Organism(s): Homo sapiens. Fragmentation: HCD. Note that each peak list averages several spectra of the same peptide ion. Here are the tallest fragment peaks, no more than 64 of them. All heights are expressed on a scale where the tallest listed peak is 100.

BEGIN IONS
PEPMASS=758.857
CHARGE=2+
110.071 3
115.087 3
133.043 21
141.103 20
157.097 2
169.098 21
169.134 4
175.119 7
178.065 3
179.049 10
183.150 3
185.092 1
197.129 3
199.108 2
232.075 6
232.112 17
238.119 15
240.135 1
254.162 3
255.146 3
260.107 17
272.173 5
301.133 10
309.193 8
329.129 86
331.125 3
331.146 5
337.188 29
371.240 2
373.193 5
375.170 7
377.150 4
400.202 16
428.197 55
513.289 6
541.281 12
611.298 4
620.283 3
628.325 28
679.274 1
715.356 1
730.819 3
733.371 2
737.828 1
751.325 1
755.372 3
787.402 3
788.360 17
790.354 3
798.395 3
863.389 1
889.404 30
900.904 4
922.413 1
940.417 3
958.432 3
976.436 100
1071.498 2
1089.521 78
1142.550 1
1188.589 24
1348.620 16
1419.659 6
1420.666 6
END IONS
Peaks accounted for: 976.436 = y8; 329.129 = b3; 1089.521 = y9; 428.197 = b4; 1188.589 = y10; 133.043 = Imm-C(cam); 169.098 = b2; 141.103 = a2; 788.360 = y6; 260.107 = y2-H2O; 1348.620 = y11; 400.202 = a4; 541.281 = b5; 301.133 = a3; 179.049 = y1; 375.170 = y3; 232.075 = internal AC[Carbamidomethyl]; 1420.666 = y12 isotope; 513.289 = a5; 1419.659 = y12; 331.146 = internal AC[Carbamidomethyl]V; 373.193 = internal C[Carbamidomethyl]VI; 169.134 = internal PV-CO; 611.298 = y5-NH3; 254.162 = internal PR; 197.129 = internal PV; 958.432 = y8-H2O; 1142.550 = b10
Top candidate: PAC[Carbamidomethyl]VISTC[Carbamidomethyl]PRPVC[Carbamidomethyl] - firm
Chemical formula: C62H105N19O19S3
Calculated monoisotopic mass: 1515.6996 Da
Matched intensity: 73%
Cleavages seen: 8 of 12